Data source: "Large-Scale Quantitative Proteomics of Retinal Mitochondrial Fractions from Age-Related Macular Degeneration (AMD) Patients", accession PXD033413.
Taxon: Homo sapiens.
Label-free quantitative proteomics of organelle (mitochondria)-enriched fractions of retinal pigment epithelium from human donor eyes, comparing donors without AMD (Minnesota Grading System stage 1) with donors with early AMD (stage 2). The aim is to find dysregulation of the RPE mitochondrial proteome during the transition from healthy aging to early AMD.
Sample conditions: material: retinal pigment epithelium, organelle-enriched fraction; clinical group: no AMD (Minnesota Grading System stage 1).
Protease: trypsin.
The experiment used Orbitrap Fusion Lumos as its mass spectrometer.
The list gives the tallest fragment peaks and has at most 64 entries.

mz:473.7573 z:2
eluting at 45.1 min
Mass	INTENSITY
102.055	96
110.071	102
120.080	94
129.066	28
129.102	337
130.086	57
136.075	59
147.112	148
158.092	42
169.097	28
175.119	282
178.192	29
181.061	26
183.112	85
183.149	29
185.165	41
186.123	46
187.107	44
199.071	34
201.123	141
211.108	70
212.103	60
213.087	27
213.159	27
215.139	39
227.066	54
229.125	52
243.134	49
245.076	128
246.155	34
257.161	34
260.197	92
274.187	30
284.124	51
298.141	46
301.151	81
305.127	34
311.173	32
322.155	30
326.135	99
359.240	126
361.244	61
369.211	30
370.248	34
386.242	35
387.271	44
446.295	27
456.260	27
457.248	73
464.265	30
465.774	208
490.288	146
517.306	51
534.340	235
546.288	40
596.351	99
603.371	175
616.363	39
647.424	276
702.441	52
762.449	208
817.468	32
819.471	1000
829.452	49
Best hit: EDVIETIK (0.99)
Modifications: none; Calculated monoisotopic mass: 945.5019 Da; Precursor error: -1.9 ppm; Cleavages seen: 7 of 7; Protein match: Low-density lipoprotein receptor-related protein 2 (LRP2, P98164); Location: 4251-4258; Neutral mass: 945.500 Da; Residues whose order the peaks leave open: none
Matched peaks: 129.102 (y1-H2O), 603.371 (y5), 147.112 (y1), 490.288 (y4), 245.076 (b2), 326.135 (b3-H2O), 102.055 (a1), 260.197 (y2), 361.244 (y3), 130.086 (y1-NH3), 227.066 (b2-H2O), 702.441 (y6), 817.468 (y7)
Probable co-eluting peptide: KGDIFLVR (2+), giving 175.119 (y1), 186.123 (b2), 274.187 (y2), 301.151 (b3), 387.271 (y3), 534.340 (y4), 647.424 (y5), 762.449 (y6), 819.471 (y7)